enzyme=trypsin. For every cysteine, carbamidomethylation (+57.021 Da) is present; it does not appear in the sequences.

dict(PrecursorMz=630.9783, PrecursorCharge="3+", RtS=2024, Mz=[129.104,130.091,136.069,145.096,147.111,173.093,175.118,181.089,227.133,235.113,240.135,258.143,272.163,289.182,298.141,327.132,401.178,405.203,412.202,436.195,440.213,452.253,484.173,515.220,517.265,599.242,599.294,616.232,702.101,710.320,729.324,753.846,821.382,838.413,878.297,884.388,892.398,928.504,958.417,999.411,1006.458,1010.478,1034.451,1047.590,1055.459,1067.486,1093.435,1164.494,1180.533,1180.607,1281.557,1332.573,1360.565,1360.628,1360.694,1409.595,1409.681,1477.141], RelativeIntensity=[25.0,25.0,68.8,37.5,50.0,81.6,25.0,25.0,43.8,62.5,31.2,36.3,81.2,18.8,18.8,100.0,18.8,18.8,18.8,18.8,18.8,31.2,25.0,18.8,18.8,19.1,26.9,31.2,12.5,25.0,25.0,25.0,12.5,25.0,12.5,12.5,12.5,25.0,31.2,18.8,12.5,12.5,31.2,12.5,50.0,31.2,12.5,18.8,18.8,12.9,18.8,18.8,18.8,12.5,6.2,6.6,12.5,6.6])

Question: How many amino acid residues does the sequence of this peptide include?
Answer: Length: 19 residues.

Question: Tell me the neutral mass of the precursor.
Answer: 1889.913 Da = 3 × (m/z − 1.00728).

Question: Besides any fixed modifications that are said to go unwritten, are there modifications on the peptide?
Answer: No modification to report.

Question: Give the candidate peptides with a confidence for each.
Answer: TAVLPGGDIGGDRDDYAAK 99%

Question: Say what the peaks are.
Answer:
147.111 y1 +K
289.182 y3 +AA
145.096 y3^2
452.253 y4 +Y
838.413 y7 +RDD
1010.478 y9 +GD
1067.486 y10 +G
1180.533 y11 +I
1409.595 y14 +GGD
753.846 y15^2 +P
173.093 b2 +TA
272.163 b3 +V
129.104 y1-H2O
130.091 y1-NH3
821.382 y7-NH3
327.132 int PGGD
440.213 int PGGDI

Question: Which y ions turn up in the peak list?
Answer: y1, y3, y4, y7, y9, y10, y11, y14 and y15.

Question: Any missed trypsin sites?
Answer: Number missed: 1, directly after R13.